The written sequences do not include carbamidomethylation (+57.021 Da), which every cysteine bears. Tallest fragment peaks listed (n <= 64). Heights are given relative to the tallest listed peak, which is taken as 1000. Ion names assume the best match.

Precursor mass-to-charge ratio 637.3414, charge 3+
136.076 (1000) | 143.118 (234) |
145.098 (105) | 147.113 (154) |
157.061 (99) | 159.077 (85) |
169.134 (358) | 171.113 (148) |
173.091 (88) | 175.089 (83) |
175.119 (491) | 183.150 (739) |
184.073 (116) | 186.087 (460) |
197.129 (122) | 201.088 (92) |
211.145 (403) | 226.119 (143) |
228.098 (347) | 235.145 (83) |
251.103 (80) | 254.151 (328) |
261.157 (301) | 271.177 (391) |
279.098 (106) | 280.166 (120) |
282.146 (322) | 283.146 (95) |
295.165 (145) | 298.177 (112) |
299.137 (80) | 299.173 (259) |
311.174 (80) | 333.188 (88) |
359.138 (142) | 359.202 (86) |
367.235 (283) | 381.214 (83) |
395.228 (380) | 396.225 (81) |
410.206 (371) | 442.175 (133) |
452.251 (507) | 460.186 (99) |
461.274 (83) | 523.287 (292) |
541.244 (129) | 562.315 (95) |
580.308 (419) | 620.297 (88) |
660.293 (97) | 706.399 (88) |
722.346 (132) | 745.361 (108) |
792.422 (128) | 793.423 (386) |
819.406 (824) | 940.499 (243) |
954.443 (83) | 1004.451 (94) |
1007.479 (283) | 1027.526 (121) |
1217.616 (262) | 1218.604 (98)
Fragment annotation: 819.406 is y7, 452.251 is b5, 186.087 is int(GAG), 580.308 is b7, 395.228 is b4, 410.206 is y7 2+, 254.151 is a3, 282.146 is b3, 261.157 is y2, 523.287 is b6, 1007.479 is y9, 367.235 is a4, 1217.616 is y11, 299.173 is int(LGAG), 147.113 is y1, 359.138 is int(TPC), 722.346 is y6, 280.166 is int(PLS-H2O), 298.177 is int(PLS), 460.186 is int(TPCT), 562.315 is y5, 461.274 is y4
Proposed peptides:
* (pyro)-QAVLGAGLPLSTPCTTVNK	99%
Error: +2.3 ppm
Matched intensity: 44%
Source protein: Acetyl-CoA acetyltransferase, mitochondrial (ACAT1, A0ABI7XE45)
Precursor neutral mass: 1909.002 Da

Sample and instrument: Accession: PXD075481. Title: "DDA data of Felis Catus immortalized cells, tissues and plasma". The sample originates from Felis catus. Tissue homogenized in 8 M urea, reduced (TCEP), alkylated (iodoacetamide), trypsin digested, C18 cleaned; nanoLC DDA on Q Exactive HF, mostly 4 h gradients, three replicate runs per tissue. Sample conditions: material: brain tissue; health: healthy. For digestion, trypsin was used. Data were collected with HCD fragmentation on Q Exactive HF.